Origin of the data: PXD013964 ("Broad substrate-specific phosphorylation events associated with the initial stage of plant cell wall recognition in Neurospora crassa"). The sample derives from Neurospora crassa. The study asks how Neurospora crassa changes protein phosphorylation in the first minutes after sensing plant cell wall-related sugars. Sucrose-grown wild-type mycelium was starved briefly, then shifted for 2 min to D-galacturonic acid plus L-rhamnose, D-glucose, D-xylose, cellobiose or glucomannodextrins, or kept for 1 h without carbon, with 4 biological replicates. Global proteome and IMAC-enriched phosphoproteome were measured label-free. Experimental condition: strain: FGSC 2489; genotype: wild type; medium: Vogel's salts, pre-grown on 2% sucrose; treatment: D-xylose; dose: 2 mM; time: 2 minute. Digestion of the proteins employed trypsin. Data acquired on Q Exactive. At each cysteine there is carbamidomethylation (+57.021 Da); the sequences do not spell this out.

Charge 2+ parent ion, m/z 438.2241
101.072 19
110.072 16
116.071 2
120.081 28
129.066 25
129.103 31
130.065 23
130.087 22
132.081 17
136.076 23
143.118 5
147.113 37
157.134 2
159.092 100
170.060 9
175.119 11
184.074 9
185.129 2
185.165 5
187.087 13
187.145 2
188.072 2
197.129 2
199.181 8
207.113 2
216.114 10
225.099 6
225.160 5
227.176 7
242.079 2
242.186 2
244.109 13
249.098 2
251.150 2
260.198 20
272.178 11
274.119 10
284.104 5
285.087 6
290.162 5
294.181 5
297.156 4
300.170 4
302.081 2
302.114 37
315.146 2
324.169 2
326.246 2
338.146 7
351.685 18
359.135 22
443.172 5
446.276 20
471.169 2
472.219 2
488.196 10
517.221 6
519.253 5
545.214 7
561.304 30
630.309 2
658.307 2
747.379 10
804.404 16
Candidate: AGWDWIK (0.99)
Molecular formula: C43H58N10O10 | Precursor error: -0.1 ppm | Matched intensity: 62% | Bonds covered: 6 of 6 | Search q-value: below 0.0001 | Source protein: Stress response protein ish1 (NCU04415, V5IMN5) | Residues: 512-518 | Organism: Neurospora crassa | Residues whose order the peaks leave open: none
Annotated peaks:
101.072: a2
129.066: b2
129.103: y1-18
130.087: y1-17
147.113: y1
159.092: imm W
216.114: int(GW-28)
242.186: y2-18
244.109: int(GW)
260.198: y2
272.178: int(WI-28)
274.119: int(WD-28)
300.170: int(WI)
302.114: int(WD)
315.146: b3
359.135: int(GWD)
446.276: y3
488.196: int(WDW)
545.214: int(GWDW)
561.304: y4
747.379: y5
804.404: y6